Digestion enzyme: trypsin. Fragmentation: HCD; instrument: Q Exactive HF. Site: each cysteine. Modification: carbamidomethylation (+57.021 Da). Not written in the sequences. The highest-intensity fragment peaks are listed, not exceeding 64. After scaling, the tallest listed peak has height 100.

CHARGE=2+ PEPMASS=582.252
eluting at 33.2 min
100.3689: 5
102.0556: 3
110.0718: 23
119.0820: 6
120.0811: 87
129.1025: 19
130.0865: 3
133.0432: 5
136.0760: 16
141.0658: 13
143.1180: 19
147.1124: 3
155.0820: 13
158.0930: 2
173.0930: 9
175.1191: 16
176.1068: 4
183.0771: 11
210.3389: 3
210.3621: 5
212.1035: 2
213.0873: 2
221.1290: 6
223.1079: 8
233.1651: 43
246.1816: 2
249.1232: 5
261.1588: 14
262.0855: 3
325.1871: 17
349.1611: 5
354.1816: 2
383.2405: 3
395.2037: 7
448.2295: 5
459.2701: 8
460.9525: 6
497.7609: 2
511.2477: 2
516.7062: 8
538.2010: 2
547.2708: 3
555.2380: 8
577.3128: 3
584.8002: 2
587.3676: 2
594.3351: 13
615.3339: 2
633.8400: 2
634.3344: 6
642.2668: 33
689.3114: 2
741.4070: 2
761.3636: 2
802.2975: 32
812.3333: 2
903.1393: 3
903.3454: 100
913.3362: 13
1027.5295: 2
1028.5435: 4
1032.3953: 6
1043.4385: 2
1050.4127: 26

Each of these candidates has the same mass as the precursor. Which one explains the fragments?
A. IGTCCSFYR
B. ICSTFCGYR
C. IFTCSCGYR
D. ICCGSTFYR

IFTCSCGYR, labeled C.

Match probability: 99%
Assignments:
  120.0811 imm(F)
  133.0432 imm(C(cam))
  136.0760 imm(Y)
  158.0930 y1-NH3
  175.1191 y1
  221.1290 int FT-CO
  233.1651 a2
  249.1232 int FT
  261.1588 b2
  262.0855 int TC
  395.2037 y3
  516.7062 y8-H2O²⁺
  555.2380 y4
  642.2668 y5
  802.2975 y6
  903.3454 y7
  1032.3953 y8-H2O
  1050.4127 y8